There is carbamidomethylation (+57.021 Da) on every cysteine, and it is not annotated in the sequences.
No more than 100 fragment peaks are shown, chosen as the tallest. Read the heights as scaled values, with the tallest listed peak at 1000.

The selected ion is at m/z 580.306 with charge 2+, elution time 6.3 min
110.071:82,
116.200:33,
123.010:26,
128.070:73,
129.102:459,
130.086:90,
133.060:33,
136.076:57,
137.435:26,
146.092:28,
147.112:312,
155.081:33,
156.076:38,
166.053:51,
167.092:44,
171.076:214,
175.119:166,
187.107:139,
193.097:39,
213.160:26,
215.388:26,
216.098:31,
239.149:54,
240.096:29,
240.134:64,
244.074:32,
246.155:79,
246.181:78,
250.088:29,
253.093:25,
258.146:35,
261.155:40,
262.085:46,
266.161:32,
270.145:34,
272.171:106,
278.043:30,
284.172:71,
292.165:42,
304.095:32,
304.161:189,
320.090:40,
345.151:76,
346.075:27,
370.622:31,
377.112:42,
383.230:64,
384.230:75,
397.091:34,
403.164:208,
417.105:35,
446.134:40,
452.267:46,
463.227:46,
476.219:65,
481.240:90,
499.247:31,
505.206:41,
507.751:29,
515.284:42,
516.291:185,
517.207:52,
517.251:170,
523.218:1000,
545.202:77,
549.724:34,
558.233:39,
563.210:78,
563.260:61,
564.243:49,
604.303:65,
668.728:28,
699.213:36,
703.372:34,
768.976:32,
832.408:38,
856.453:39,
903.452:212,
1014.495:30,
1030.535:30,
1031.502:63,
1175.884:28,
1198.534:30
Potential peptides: {"KQAEVGKDER": 0.99}
Elemental formula: C47H82N16O18
Intensity explained: 15%
Source protein: Protein 4.1 (EPB41L2, A0A3Q1LWK1)
Protein positions: 734-743
Species: Bos taurus
Precursor neutral mass: 1158.597 Da
Order not fixed by the main ion series: G6-D8
Identified fragments:
y1 175.119
b2-H2O 239.149
b2-NH3 240.134
b5-NH3^2 270.145
y2 304.161
y5 604.303
y6 703.372
y7 832.408
b8 856.453
y8 903.452
y9 1031.502

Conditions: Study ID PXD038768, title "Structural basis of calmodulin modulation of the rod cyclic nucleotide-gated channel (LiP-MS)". Species of origin: Bos taurus. The sample: material: rod outer segment membranes. Proteolysis was carried out with trypsin. Mass spectrometer Orbitrap Exploris 480, fragmentation HCD.